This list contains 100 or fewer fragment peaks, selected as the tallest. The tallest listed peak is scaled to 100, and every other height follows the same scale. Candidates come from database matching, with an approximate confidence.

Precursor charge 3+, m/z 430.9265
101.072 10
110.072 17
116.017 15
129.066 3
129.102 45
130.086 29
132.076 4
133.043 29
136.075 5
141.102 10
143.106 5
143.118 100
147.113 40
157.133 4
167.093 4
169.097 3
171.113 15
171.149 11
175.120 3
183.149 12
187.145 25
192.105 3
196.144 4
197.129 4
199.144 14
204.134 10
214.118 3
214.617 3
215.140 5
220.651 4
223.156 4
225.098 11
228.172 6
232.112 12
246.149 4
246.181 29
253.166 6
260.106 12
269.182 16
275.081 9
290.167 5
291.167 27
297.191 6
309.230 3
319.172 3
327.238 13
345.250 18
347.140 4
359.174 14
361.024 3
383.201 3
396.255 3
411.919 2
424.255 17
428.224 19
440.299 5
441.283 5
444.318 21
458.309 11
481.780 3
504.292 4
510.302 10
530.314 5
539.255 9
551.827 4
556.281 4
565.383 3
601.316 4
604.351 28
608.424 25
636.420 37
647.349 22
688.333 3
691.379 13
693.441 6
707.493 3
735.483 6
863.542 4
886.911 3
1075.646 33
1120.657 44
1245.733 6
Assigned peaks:
147.113  y1 +K
428.224  y3 +H[Carbamidomethyl]S
214.617  y3++
556.281  y4 +Q
504.292  y8++
1120.657  y9 +I
411.919  y10+++ +L
171.113  b2 +GL
440.299  b4 +IR
220.651  b4++
269.182  b5++ +P
636.420  b6 +V
735.483  b7 +V
863.542  b8 +Q
129.102  y1-H2O
130.086  y1-NH3
539.255  y4-NH3
319.172  y5-H2O++
551.827  y9-H2O++
143.118  a2
608.424  a6
707.493  a7
424.255  internal-PVVQ
101.072  imm. Q
110.072  imm. H
Possible sequences: {"GLIRPVVQH[Carbamidomethyl]SK": 0.40}

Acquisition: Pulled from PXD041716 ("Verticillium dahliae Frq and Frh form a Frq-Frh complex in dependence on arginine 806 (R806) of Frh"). Taxon: Verticillium dahliae JR2. Digestion protease: trypsin. Measurements were performed with Q Exactive HF as the instrument. Fragment m/z values are singly charged equivalents where a charge could be assigned, and as recorded otherwise.